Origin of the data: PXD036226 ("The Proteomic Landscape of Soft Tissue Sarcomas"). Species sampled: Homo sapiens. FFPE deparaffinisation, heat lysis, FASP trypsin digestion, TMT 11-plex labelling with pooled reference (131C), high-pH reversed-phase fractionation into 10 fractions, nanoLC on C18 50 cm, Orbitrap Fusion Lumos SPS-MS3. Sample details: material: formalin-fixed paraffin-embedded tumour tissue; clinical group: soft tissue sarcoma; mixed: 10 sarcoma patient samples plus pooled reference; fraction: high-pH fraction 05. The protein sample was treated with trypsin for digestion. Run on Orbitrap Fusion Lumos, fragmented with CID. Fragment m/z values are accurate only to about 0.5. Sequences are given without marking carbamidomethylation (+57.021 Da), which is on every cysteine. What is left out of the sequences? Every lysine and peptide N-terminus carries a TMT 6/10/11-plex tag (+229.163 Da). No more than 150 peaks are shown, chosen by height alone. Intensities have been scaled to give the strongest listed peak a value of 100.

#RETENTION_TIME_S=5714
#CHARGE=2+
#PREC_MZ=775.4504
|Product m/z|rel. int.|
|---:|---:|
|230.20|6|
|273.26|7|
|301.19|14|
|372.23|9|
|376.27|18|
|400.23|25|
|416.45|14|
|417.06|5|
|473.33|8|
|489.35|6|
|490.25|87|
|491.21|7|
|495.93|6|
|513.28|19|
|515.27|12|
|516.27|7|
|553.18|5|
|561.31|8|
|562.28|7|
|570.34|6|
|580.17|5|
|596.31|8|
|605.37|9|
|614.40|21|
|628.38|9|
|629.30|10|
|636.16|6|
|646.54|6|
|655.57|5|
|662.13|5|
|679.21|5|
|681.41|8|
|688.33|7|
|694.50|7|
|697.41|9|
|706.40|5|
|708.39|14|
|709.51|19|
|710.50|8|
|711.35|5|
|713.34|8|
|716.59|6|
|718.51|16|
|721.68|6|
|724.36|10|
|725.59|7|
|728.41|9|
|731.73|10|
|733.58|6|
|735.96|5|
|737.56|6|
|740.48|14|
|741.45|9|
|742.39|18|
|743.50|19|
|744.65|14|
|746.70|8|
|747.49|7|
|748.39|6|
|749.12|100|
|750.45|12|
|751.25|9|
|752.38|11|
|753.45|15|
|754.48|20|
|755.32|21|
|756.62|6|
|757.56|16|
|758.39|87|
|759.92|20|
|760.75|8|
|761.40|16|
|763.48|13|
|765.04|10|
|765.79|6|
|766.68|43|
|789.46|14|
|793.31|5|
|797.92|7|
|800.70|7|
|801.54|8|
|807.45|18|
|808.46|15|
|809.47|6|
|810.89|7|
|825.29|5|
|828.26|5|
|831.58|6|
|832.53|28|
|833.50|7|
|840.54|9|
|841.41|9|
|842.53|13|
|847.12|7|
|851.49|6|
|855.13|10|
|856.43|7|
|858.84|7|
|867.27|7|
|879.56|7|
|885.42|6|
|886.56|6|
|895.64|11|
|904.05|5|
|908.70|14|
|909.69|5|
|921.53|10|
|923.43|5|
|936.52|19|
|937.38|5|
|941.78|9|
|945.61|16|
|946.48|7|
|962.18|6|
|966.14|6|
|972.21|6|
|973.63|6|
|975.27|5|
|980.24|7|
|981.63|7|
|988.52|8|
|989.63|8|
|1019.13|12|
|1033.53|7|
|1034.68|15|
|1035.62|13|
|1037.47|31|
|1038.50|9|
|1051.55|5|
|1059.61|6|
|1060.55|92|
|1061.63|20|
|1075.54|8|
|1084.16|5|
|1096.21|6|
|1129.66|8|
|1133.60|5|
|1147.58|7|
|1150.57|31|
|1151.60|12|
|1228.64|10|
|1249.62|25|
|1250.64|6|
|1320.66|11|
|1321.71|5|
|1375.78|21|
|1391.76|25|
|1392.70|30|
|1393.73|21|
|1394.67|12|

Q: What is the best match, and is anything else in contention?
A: AVLTFALDSVER
Probability correct: 99%

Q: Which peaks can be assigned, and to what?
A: y4 490.25 | y5 605.37 | y7 789.46 | y8 936.52 | y9 1037.47 | y10 1150.57 | y11 1249.62 | b1 301.19 | b2 400.23 | b3 513.28 | b4 614.40 | b5 761.40 | b6 832.53 | b7 945.61 | b8 1060.55 | b9 1147.58 | b11 1375.78 | y10-NH3 1133.60 | b4-H2O 596.31 | b5-H2O 743.50 | b9-H2O 1129.66 | b10-H2O 1228.64 | a1 273.26 | a2 372.23 | p-H2O(2+) 766.68 | y4+i 491.21 | b6+i 833.50 | y8+i 937.38 | b7+i 946.48 | y9+i 1038.50 | b8+i 1061.63 | y10+i 1151.60 | y11+i 1250.64